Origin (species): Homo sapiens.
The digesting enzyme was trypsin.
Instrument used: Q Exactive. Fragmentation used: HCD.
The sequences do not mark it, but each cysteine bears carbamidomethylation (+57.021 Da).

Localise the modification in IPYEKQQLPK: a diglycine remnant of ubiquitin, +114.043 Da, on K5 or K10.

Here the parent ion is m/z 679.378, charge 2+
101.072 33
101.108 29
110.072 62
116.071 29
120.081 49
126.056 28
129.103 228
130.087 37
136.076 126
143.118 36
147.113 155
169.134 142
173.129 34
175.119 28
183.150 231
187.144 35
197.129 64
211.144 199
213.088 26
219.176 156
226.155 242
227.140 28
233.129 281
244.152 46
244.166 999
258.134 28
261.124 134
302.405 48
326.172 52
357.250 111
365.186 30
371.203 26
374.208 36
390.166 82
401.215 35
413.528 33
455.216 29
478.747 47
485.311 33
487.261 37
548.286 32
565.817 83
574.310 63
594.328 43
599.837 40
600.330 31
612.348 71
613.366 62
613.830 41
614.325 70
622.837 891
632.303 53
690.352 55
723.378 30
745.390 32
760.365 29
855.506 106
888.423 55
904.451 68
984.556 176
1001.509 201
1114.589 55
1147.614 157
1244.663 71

K5 carries the modification: IPYEK[GG]QQLPK. Take y1 at 147.113, y2 at 244.166 and b7 at 1001.509: this evidence fits K5 and not K10.

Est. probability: 0.99
What each peak is:
101.072 → imm. Q
101.108 → imm. K
129.103 → y1-18
130.087 → y1-17
136.076 → imm. Y
147.113 → y1
183.150 → a2
211.144 → b2
226.155 → y2-18
227.140 → y2-17
233.129 → internal PY-28
244.166 → y2
261.124 → internal PY
357.250 → y3
371.203 → internal K[GG]Q
374.208 → b3
390.166 → internal PYE
485.311 → y4
574.310 → y8^2
612.348 → internal K[GG]QQL
613.366 → y5
613.830 → y9-18^2
614.325 → y9-17^2
622.837 → y9^2
632.303 → internal PYEK[GG]
745.390 → b5
760.365 → internal PYEK[GG]Q
855.506 → y6
888.423 → internal PYEK[GG]QQ
984.556 → y7
1001.509 → b7
1114.589 → b8
1147.614 → y8
1244.663 → y9